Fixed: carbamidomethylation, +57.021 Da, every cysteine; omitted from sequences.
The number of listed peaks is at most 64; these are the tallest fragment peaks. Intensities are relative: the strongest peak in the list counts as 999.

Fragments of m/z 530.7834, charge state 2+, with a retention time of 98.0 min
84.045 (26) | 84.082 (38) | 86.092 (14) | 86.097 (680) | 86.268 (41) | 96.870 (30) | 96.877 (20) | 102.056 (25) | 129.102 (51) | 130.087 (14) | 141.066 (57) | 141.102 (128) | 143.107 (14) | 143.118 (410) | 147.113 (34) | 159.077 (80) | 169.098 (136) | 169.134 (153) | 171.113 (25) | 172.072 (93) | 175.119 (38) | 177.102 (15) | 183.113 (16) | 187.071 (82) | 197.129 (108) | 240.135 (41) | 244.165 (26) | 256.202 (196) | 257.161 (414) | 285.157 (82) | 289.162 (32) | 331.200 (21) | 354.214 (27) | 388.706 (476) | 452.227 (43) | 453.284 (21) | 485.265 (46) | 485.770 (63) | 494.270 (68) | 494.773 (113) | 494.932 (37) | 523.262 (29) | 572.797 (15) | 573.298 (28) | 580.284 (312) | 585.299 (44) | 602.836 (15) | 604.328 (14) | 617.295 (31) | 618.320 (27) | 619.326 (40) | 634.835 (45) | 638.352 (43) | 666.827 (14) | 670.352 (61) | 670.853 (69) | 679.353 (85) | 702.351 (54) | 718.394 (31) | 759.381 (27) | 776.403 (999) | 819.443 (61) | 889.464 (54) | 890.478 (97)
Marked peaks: y1 +R (175.119), y3 +GG (289.162), y4 +Y (452.227), y5 +A (523.262), y6 +G (580.284), y7 +V (679.353), y8 +P (776.403), y8(2+) (388.706), b3 +GGG (172.072), b4 +L (285.157), y8-NH3 (759.381), a4 (257.161), GL-CO internal (143.118), PV-CO internal (169.134), GL internal (171.113), PV internal (197.129), imm. L/I (86.097)
Possible identities:
  GGGLPVGAYGGR: confident, 99%
Chemical formula: C46H73N15O14
Theoretical neutral mass: 1059.5461 Da
Explained intensity: 64%
Backbone bonds with an ion: 8 of 11
Residues whose order the peaks leave open: none

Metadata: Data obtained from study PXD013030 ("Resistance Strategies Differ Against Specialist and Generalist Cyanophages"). The study examines how naturally resistant marine Synechococcus cyanobacteria resist infection by specialist and generalist cyanophages, and whether resistance acts outside the cell (blocking entry) or inside it (arrest during infection). Proteomics was run on cyanobacterial cultures infected with cyanophages, plus an uninfected culture. The sample: organism: Synechococcus; treatment: cyanophage infection. Protein digestion was performed with trypsin. The fragmentation method was HCD, and the measurements were made on Q Exactive.